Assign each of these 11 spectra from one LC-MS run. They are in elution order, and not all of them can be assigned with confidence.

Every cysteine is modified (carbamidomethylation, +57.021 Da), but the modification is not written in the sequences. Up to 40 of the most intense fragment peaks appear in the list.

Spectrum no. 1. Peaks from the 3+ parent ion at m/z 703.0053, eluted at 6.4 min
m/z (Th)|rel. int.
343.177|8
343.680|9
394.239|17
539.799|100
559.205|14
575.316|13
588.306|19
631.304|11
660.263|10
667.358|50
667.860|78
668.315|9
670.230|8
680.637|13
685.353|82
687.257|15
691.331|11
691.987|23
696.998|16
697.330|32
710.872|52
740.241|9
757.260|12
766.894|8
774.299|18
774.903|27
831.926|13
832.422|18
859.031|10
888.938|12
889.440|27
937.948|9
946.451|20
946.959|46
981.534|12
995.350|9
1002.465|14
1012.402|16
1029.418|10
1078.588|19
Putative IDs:
1. NTNN[+0.9840]NQSPSAPPAKPPSTQR 0.30
2. NTN[+0.9840]NNQSPSAPPAKPPSTQR 0.25
3. NTNNN[+0.9840]QSPSAPPAKPPSTQR 0.20
4. N[+0.9840]TNNNQSPSAPPAKPPSTQR 0.20
Fragment ions, taking the likeliest candidate:
343.177,y6++
394.239,internal PPAK
539.799,y10++
559.205,b5
575.316,y11++
588.306,y5
631.304,y18+++
667.358,y13++
667.860,y13++ isotope
670.230,b6-NH3
685.353,y6
687.257,b6
696.998,prec-H2O+++
697.330,prec-NH3+++
710.872,y14++
757.260,b7-NH3
774.299,b7
774.903,y15++
831.926,y16++
832.422,y16++ isotope
889.440,y17++
937.948,y18-NH3++
946.451,y18++
946.959,y18++ isotope
981.534,y9
1012.402,b10-NH3
1029.418,b10
1078.588,y10

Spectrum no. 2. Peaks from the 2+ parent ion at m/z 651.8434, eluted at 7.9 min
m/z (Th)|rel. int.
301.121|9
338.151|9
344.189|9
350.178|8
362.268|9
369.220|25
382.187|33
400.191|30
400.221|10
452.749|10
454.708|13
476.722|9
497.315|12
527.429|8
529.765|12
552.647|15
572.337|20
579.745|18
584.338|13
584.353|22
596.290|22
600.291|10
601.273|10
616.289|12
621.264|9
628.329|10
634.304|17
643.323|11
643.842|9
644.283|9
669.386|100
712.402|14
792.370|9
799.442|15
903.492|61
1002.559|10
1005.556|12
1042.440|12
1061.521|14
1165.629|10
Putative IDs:
1. HYVPHPPINTK 0.99
Explained intensity: 48%
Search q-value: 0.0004
Fragment ions:
301.121,b2
344.189,y3-H2O
382.187,b3-H2O
400.191,b3
572.337,y5
616.289,b5-H2O
634.304,b5
643.323,prec-NH3++
669.386,y6
903.492,y8
1002.559,y9
1165.629,y10

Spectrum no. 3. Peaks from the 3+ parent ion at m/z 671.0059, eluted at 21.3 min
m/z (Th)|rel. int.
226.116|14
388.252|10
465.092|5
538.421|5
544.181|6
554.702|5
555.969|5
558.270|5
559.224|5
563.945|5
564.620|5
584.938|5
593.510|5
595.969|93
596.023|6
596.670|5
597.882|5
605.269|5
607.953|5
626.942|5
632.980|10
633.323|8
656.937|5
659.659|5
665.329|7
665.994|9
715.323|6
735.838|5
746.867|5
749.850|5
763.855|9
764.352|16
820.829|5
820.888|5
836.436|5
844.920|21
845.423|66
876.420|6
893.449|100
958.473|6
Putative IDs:
1. PQPPVPRPEHCEGAAAGLK 0.90
Explained intensity: 51%
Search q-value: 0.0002
Fragment ions:
226.116,b2
388.252,y4
595.969,y17+++
665.329,prec-NH3+++
746.867,y14++
844.920,y16++
876.420,y9
893.449,y17++

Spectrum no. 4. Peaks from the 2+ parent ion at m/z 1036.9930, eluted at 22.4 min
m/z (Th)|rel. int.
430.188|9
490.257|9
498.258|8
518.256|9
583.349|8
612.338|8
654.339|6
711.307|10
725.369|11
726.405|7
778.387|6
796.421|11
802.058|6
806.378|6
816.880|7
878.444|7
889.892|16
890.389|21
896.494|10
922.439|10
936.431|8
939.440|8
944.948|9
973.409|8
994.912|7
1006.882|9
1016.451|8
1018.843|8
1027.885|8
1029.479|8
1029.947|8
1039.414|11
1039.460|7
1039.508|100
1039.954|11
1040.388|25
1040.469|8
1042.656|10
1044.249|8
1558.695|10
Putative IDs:
1. AIQQGINAVN[+0.9840]QEAMNNTQK 0.40
2. AIQQGINAVNQ[+0.9840]EAMNNTQK 0.20
Fragment ions, taking the likeliest candidate:
490.257,y4
498.258,b5
796.421,b8
806.378,y7
816.880,y15++
936.431,y17-NH3++
944.948,y17++
1558.695,y14-NH3

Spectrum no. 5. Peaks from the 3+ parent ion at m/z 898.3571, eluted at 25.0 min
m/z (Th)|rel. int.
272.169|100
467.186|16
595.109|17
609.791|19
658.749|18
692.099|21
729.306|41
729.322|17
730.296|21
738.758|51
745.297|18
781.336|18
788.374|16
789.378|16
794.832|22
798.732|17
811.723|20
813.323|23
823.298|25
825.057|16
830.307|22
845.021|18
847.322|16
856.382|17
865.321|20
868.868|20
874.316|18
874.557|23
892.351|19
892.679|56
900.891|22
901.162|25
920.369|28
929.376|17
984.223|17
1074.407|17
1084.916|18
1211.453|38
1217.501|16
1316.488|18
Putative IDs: none found

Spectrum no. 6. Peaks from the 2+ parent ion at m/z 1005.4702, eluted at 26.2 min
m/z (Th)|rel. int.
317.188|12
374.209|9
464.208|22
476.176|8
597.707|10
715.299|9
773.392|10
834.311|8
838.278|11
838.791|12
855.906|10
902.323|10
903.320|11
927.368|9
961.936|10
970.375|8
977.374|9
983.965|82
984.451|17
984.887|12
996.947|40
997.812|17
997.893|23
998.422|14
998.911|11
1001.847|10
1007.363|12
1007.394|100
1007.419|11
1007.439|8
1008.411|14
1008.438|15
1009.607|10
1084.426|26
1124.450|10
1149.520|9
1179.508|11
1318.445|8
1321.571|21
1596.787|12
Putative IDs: not identified

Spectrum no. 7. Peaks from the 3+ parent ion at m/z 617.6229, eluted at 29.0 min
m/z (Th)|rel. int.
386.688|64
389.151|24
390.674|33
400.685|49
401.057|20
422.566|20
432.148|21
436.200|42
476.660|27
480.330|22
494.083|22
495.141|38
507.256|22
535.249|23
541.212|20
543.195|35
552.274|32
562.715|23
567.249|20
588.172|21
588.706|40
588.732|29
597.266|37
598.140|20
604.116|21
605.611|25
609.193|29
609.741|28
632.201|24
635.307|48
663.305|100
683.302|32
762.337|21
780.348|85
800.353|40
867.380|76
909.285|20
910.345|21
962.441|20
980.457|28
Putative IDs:
1. YALGFQ[-17.0265]HALSPSTSTCK 0.35
Fragment ions:
390.674,y7++
400.685,b7++
436.200,b8++
552.274,b5
635.307,a6
663.305,b6
683.302,y6
762.337,y7-H2O
780.348,y7
800.353,b7
867.380,y8
962.441,y9-H2O
980.457,y9

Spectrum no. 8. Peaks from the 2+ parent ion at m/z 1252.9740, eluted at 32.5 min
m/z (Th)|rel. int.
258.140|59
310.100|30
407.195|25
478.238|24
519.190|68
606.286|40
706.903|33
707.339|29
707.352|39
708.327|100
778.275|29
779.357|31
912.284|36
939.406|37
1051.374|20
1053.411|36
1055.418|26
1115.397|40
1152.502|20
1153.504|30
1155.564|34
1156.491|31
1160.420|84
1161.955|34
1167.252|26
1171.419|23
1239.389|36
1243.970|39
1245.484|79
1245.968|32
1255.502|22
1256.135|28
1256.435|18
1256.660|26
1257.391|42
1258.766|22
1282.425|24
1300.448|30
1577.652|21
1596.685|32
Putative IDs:
1. NADMSEDM[+15.9949]QQDAVDCATQ[+0.9840]AMEK 0.35
2. NADMSEDM[+15.9949]QQDAVDCATQAMEK selected as M+1 0.30
3. NADM[+15.9949]SEDMQQDAVDCATQ[+0.9840]AMEK 0.10
Fragment ions, taking the likeliest candidate:
258.140,y2-H2O
407.195,y3
478.238,y4
519.190,b5
708.327,y6
779.357,y7
939.406,y8
1153.504,y10
1160.420,y20++
1243.970,prec-H2O++
1577.652,y14-H2O

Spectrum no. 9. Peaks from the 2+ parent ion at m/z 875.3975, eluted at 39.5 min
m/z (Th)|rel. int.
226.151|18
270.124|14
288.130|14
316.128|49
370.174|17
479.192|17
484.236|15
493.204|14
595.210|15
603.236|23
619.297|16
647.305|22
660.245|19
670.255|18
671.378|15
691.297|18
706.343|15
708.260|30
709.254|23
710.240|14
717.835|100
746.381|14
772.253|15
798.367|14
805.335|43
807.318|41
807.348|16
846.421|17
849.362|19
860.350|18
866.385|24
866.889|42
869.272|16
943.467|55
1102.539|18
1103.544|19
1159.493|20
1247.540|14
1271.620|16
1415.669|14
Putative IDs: unknown

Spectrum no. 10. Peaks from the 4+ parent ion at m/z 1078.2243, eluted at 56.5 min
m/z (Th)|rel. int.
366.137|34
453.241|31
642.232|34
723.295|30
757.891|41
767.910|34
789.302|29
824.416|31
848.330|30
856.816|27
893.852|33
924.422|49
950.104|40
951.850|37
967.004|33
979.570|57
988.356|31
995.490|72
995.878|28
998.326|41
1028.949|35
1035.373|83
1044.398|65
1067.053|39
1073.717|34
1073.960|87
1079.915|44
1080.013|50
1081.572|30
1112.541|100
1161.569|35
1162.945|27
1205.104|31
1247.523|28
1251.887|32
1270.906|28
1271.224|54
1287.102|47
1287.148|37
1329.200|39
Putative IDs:
1. VGDTEGEYHTASSENCYSVYADQVNIDYLMN[+0.9840]RPQNLR 0.20
2. VGDTEGEYHTASSENCYSVYADQVN[+0.9840]IDYLMNRPQNLR 0.15
3. VGDTEGEYHTASSENCYSVYADQVNIDYLMNRPQN[+0.9840]LR 0.10
4. VGDTEGEYHTASSENCYSVYADQVNIDYLMNRPQ[+0.9840]NLR 0.05
Fragment ions, taking the likeliest candidate:
453.241,internal PQNL
723.295,b14-H2O++
824.416,y13++
995.490,y16++
1073.717,prec-H2O++++
1073.960,prec-NH3++++
1112.541,y18++
1247.523,b12

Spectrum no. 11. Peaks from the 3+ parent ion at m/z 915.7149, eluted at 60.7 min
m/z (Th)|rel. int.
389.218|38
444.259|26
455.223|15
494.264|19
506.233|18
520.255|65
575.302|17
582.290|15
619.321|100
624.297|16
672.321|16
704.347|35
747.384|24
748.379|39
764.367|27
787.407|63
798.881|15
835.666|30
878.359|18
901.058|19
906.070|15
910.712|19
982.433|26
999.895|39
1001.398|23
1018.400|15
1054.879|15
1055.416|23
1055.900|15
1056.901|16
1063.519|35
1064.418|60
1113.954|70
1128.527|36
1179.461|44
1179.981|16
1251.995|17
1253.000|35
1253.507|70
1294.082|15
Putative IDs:
1. LQFMVQGCENMCPSMN[+0.9840]LFSHGTR 0.55
2. LQFMVQGCEN[+0.9840]MCPSMNLFSHGTR 0.10
Fragment ions, taking the likeliest candidate:
389.218,b3
520.255,b4
619.321,b5
624.297,y11++
704.347,y6
747.384,b6
999.895,y17++
1055.416,y18-NH3++
1063.519,y9

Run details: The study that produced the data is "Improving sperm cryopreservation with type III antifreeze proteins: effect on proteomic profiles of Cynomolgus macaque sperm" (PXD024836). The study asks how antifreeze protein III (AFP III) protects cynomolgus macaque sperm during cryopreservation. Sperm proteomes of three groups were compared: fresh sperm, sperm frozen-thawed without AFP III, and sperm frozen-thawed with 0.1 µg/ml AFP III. Sample conditions: organism: Macaca fascicularis; material: sperm. Protease: trypsin. Recorded on timsTOF Pro.